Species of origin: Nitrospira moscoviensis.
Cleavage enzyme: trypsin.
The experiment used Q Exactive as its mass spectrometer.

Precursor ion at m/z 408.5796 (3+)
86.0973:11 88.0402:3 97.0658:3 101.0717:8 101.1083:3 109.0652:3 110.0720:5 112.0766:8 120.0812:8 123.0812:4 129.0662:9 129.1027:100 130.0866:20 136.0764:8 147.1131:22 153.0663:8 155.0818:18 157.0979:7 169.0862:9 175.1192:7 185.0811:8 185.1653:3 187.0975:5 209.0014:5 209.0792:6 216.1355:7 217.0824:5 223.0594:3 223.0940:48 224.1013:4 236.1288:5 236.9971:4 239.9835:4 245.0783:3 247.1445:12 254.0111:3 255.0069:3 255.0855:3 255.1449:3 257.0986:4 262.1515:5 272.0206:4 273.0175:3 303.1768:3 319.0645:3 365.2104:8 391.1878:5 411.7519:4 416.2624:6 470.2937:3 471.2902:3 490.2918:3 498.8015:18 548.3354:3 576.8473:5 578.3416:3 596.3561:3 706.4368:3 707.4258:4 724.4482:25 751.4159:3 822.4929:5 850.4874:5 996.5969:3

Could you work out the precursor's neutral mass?
1222.717 Da, from (m/z − 1.00728) × 3.

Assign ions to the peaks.
y1: 147.1131
y5: 471.2902
y7: 724.4482
y9++: 470.2937
y10: 996.5969
y10++: 498.8015
y11++: 548.3354
y12++: 576.8473
b2: 129.0662
b9: 850.4874
y1-H2O: 129.1027
y1-NH3: 130.0866
y7-NH3: 707.4258
y10-NH3++: 490.2918
a2: 101.0717
a9: 822.4929
internal PRPAGV: 578.3416
immonium K: 101.1083

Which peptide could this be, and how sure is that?
1) AGVGSKPRPAGVK (prob. 99%)

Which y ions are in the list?
y1, y5, y7, y9, y10, y11 and y12.

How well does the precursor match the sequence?
Computed m/z 408.5788, giving +1.9 ppm error.

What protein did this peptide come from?
Small ribosomal subunit protein uS13 (rpsM, A0A0K2G9N0), residues 115 to 127.